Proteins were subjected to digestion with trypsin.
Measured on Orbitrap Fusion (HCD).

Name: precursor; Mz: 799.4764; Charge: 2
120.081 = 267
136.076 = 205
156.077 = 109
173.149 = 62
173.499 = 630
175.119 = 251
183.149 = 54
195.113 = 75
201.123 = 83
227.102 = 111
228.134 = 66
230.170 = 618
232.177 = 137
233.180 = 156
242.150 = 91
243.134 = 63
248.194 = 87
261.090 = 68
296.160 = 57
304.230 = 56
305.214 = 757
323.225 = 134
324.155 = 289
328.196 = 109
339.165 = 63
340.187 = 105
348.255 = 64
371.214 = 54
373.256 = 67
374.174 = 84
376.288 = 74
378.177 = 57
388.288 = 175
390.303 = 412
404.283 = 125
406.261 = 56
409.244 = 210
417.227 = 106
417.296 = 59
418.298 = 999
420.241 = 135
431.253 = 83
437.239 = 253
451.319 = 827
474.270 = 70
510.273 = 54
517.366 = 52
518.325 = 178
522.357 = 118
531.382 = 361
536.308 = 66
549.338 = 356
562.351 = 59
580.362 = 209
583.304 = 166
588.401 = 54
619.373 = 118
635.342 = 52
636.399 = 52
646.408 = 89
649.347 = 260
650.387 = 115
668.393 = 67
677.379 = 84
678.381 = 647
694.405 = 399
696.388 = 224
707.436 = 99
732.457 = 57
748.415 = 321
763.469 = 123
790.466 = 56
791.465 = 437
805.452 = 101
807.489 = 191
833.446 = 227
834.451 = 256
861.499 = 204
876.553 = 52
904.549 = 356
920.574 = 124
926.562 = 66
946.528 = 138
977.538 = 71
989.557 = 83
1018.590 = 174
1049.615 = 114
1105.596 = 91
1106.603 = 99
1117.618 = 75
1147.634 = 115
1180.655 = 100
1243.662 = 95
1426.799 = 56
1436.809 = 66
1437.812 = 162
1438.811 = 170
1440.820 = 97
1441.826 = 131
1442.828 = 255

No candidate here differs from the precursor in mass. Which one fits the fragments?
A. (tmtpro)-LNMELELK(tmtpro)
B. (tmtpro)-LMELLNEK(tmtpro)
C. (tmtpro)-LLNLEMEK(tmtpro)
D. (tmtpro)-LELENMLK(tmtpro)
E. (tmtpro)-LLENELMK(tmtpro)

Result: B, (tmtpro)-LMELLNEK(tmtpro). Series b and y, matched ions: 4 for A, 14 for B, 7 for C, 4 for D and 5 for E.

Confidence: very strong
Assigned peaks:
| m/z | ion |
|---|---|
| 305.214 | cleaved tag |
| 374.174 | int MEL |
| 390.303 | a1 |
| 418.298 | b1 |
| 451.319 | y1 |
| 549.338 | b2 |
| 562.351 | y2-H2O |
| 580.362 | y2 |
| 650.387 | a3 |
| 677.379 | y3-NH3 |
| 678.381 | b3 |
| 694.405 | y3 |
| 763.469 | a4 |
| 790.466 | precursor-H2O(2+) |
| 791.465 | b4 |
| 807.489 | y4 |
| 876.553 | a5 |
| 904.549 | b5 |
| 920.574 | y5 |
| 1018.590 | b6 |
| 1049.615 | y6 |
| 1147.634 | b7 |
| 1180.655 | y7 |